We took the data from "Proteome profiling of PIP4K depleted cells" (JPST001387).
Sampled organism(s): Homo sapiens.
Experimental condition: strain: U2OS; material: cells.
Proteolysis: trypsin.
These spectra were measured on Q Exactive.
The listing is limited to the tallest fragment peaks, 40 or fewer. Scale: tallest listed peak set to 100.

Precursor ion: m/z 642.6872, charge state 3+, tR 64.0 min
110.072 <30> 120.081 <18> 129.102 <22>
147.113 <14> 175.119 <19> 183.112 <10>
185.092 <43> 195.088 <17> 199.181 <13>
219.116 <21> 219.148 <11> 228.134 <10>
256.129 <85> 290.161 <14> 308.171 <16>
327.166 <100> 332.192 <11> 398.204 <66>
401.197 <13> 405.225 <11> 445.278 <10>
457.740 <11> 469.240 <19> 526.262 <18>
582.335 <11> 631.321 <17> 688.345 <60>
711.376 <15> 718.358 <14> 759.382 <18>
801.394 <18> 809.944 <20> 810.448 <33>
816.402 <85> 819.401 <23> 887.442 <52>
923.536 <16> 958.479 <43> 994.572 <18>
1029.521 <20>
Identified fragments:
y1 147.113
y3 332.192
y4 445.278
y5 582.335
y6 711.376
y7 810.448
y8 923.536
y9 994.572
y15^2+ 809.944
b2 195.088
b3 308.171
b4 405.225
b7 718.358
b8 819.401
y1-H2O 129.102
b3-H2O 290.161
b8-H2O 801.394
b8-H2O^2+ 401.197
b9-H2O^2+ 457.740
Imm-H 110.072
Peptide call: HGLPPSETIAIVEHINAK (confidence 99%)
Mods: none; Molecular formula: C86H140N24O26; Theoretical neutral mass: 1925.0371 Da; Error: +1.4 ppm; Backbone bonds with an ion: 13 of 17; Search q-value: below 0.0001; Source protein: Pyridoxal phosphate homeostasis protein (PLPBP, O94903); Location: 154-171